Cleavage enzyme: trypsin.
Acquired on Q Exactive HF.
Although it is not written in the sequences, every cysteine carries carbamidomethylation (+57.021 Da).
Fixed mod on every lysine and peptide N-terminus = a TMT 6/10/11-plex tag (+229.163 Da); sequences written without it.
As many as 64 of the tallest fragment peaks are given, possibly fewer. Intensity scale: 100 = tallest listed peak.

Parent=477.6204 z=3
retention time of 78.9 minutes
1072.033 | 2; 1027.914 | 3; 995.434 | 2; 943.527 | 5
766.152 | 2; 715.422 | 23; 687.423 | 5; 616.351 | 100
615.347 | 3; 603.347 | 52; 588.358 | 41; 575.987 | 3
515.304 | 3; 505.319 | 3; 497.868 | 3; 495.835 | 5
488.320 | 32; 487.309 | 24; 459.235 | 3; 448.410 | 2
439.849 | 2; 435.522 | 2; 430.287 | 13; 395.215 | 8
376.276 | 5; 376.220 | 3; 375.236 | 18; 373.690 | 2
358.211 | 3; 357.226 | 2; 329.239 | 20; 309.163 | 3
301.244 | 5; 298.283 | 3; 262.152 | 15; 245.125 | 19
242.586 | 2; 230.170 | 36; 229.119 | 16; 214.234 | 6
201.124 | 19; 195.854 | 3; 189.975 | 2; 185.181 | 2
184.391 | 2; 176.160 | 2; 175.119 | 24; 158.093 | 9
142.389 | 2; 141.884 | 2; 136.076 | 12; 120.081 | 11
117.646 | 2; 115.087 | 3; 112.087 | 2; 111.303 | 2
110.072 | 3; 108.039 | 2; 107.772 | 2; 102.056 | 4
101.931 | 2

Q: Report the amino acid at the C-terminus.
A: It is arginine (R).

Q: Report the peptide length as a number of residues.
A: 11 residues in total.

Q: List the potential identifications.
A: VTGEVLDILSR
How sure: very high, 99%
Lower-ranked matches: none

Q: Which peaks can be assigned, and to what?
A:
  102.056 imm E
  112.087 imm R-NH3
  158.093 y1-NH3
  175.119 y1
  201.124 internal-LS
  229.119 internal-EV
  230.170 cleaved tag
  245.125 y2-NH3
  262.152 y2
  301.244 a1
  329.239 b1
  357.226 y3-H2O
  358.211 y3-NH3
  375.236 y3
  430.287 b2
  487.309 b3
  488.320 y4
  588.358 a4
  603.347 y5
  616.351 b4
  687.423 a5
  715.422 b5
  943.527 b7

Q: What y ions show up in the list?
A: y1, y2, y3, y4 and y5.

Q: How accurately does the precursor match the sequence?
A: Taking 477.6187 as the calculated m/z, the error equals +3.5 ppm.

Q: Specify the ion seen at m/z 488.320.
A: Peak m/z 488.320 -> y4: the last 4 residues (ILSR), charge 1+.

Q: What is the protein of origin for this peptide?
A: Flotillin-1 (Flot1, O08917), residues 393 to 403.